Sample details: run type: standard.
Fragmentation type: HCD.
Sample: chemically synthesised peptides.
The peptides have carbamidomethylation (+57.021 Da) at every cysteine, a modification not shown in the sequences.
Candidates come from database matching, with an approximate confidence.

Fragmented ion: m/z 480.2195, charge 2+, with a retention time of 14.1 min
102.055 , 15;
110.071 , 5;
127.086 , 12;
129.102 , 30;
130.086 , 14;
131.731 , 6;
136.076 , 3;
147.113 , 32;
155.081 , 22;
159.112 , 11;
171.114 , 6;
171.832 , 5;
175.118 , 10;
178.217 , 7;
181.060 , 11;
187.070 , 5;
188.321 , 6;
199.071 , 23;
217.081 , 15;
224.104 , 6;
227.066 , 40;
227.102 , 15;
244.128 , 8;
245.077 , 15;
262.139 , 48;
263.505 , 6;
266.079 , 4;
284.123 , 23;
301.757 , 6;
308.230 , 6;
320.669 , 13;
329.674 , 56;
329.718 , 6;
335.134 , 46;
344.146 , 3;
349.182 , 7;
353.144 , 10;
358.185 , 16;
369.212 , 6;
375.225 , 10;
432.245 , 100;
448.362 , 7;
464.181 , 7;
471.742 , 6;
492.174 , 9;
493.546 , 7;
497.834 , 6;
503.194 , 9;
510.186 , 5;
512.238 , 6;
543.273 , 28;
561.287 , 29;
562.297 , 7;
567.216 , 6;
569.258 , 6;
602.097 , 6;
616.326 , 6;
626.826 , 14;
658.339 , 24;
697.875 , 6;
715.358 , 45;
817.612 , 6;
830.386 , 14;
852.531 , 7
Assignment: EDGPEGLDK
Reliability: secure, 99%
Could also be: none found
Modified residues: none; Share of listed intensity explained: 69%; Cleavages seen: 8 of 8; Residues whose order the peaks leave open: none
Fragment matches: 102.055 a1 | 127.086 int(GP-CO) | 129.102 y1-H2O | 130.086 y1-NH3 | 147.113 y1 | 155.081 int(GP) | 171.114 int(GL) | 187.070 int(EG) | 217.081 a2 | 227.066 b2-H2O | 227.102 int(PE) | 244.128 y2-H2O | 245.077 b2 | 262.139 y2 | 284.123 int(GPE) | 320.669 y6-H2O(2+) | 329.674 y6(2+) | 349.182 y7-H2O(2+) | 358.185 y7(2+) | 375.225 y3 | 432.245 y4 | 510.186 b5-H2O | 512.238 int(PEGLD) | 543.273 y5-H2O | 561.287 y5 | 658.339 y6 | 715.358 y7 | 830.386 y8